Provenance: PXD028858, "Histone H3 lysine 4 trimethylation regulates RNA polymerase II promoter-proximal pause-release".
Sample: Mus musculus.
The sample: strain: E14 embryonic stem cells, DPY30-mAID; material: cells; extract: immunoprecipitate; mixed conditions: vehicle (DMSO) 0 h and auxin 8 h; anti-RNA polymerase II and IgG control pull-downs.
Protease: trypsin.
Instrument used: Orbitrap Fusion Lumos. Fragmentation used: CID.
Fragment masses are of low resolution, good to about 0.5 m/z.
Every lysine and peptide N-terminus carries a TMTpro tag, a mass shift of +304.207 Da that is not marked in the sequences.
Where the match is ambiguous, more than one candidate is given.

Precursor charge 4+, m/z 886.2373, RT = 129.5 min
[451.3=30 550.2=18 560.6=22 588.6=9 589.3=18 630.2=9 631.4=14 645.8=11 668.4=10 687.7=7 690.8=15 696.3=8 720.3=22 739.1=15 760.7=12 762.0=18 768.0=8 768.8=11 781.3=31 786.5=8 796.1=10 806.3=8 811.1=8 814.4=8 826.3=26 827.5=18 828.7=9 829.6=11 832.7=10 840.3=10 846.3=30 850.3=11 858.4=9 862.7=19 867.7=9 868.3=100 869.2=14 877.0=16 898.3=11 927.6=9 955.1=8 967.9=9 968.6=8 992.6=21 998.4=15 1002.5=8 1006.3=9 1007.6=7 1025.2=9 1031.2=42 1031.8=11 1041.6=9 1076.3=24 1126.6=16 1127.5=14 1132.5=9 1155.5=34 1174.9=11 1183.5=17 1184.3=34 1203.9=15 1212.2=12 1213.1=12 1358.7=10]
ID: NVLIFDLGGGTFDVSILTIEDGIFEVK and a sodium ion in place of a proton (+21.982 Da), position not fixed by the fragments
Estimated confidence: 40%
Alternative assignments: anything else (60%)
Fragment annotation: 451.3 y1; 550.2 y2; 631.4 b3; 739.1 y10^2; 826.3 y4; 868.3 b14-18^2; 877.0 b14^2; 1002.5 y15^2; 1006.3 b6; 1076.3 y16^2; 1126.6 y17^2; 1155.5 y18^2; 1183.5 y19^2; 1212.2 y20^2; 1358.7 b23^2 or y9-17